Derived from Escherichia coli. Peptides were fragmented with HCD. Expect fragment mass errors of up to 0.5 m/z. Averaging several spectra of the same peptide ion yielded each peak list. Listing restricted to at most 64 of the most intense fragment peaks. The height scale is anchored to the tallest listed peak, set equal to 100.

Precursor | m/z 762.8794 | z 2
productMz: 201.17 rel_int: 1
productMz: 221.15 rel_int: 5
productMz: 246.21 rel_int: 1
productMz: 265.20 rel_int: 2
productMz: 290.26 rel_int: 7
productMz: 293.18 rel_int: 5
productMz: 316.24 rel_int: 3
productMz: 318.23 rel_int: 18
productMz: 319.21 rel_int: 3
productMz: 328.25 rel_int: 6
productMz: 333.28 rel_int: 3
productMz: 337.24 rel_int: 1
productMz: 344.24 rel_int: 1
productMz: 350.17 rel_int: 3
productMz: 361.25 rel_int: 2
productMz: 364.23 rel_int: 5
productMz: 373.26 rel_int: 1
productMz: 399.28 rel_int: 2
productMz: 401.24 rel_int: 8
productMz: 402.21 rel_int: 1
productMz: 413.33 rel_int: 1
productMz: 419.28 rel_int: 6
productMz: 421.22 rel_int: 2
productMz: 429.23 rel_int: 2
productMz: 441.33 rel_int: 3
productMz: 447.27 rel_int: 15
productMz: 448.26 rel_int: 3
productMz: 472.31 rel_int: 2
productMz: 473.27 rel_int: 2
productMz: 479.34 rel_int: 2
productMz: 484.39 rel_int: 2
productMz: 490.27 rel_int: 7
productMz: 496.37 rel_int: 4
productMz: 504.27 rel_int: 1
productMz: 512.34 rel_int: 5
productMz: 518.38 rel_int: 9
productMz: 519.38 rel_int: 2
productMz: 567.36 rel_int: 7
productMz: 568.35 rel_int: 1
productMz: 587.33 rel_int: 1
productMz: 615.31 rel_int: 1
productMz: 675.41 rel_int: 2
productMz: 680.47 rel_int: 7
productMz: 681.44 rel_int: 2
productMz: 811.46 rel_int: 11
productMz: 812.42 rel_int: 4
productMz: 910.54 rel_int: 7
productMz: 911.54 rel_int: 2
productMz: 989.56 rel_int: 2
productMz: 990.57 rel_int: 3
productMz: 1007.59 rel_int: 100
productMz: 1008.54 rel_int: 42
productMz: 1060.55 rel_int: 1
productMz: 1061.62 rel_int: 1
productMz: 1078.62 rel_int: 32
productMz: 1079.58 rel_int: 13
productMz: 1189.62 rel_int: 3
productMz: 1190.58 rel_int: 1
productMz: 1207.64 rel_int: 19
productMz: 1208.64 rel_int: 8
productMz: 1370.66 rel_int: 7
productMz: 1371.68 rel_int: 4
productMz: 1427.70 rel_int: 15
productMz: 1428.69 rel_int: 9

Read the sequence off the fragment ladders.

At charge 2+, a precursor m/z of 762.8794 gives a neutral mass of 1523.744 Da.

y series (read from the C-terminus; start 19.018, water plus a proton):
y2 246.21: +227.19 = a gap consistent with A + R, or K/Q + V, or L/I + N
y3 333.28: +87.07 = S
y4 496.37: +163.09 = Y
y5 567.36: +70.99 = A
y6 680.47: +113.11 = L/I
y7 811.46: +130.99 = M
y8 910.54: +99.08 = V
y9 1007.59: +97.05 = P
y10 1078.62: +71.03 = A
y11 1207.64: +129.02 = E
y12 1370.66: +163.02 = Y
y13 1427.70: +57.04 = G
From: last y ion; to: whole peptide (MH+); difference: 97.05 = P

Start at 1.007 (a proton) and follow the b series from the N-terminus:
b? 318.23: +317.22 = a gap consistent with M + W
b? 447.27: +129.04 = E
b? 518.38: +71.11 = A
b? 615.31: +96.93 = P

These singly charged ions give only part of the sequence: PGYEAPVMLAYS(227.19 Da). Mass does not tell L from I, so L stands for either.

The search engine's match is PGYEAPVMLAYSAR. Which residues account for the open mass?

The gap of 227.19 is AR, calculated 227.138.
Peptide mass: 1523.744 Da (calculated).

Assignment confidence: secure, 99%
Fragment annotation:
| m/z | ion |
|---|---|
| 246.21 | y(2) |
| 333.28 | y(3) |
| 496.37 | y(4) |
| 567.36 | y(5) |
| 680.47 | y(6) |
| 811.46 | y(7) |
| 910.54 | y(8) |
| 1007.59 | y(9) |
| 1078.62 | y(10) |
| 1207.64 | y(11) |
| 1370.66 | y(12) |
| 1427.70 | y(13) |
| 318.23 | b(3) |
| 447.27 | b(4) |
| 518.38 | b(5) |
| 615.31 | b(6) |
| 316.24 | y(3)-NH3 |
| 989.56 | y(9)-H2O |
| 990.57 | y(9)-NH3 |
| 1189.62 | y(11)-H2O |
| 429.23 | b(4)-H2O |
| 290.26 | a(3) |
| 419.28 | a(4) |
| 490.27 | a(5) |
| 448.26 | b(4) iso1 |
| 519.38 | b(5) iso1 |
| 568.35 | y(5) iso1 |
| 681.44 | y(6) iso1 |
| 812.42 | y(7) iso1 |
| 911.54 | y(8) iso1 |
| 1008.54 | y(9) iso1 |
| 1079.58 | y(10) iso1 |
| 1208.64 | y(11) iso1 |
| 1371.68 | y(12) iso1 |
| 1428.69 | y(13) iso1 |